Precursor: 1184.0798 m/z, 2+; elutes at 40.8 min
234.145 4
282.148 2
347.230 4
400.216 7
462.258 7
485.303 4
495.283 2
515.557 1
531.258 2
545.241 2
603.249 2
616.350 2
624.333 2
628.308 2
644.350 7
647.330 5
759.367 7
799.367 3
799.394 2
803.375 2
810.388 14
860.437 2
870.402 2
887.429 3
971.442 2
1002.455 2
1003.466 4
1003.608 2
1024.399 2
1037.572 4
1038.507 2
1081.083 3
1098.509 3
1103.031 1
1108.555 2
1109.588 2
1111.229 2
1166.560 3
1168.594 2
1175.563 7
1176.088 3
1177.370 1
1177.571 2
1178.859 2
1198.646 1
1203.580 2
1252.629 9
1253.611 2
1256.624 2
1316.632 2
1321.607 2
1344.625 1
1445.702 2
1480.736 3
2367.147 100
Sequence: LTNALMDGADLSGANLYNADLSK - 0.98
Calculated monoisotopic mass: 2366.1424 Da
Mass error: +1.1 ppm
Bonds covered: 12 of 22
Observed mass: 2366.145 Da
Peak annotations: {"234.145": "y2", "347.230": "y3", "400.216": "b4", "462.258": "y4", "495.283": "b5-H2O", "616.350": "a6", "644.350": "b6", "647.330": "y6", "759.367": "b7", "799.367": "b8-NH3", "810.388": "y7", "870.402": "b9-NH3", "887.429": "b9", "1002.455": "b10", "1098.509": "b11-NH3", "1108.555": "y10", "1175.563": "precursor-NH3(2+)", "1252.629": "y12", "1480.736": "y14", "2367.147": "precursor"}

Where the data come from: Biological source: Caulobacter vibrioides NA1000. Sample conditions: strain: NA1000; material: whole cells. Cleavage enzyme: trypsin. The measurements were made on timsTOF Pro.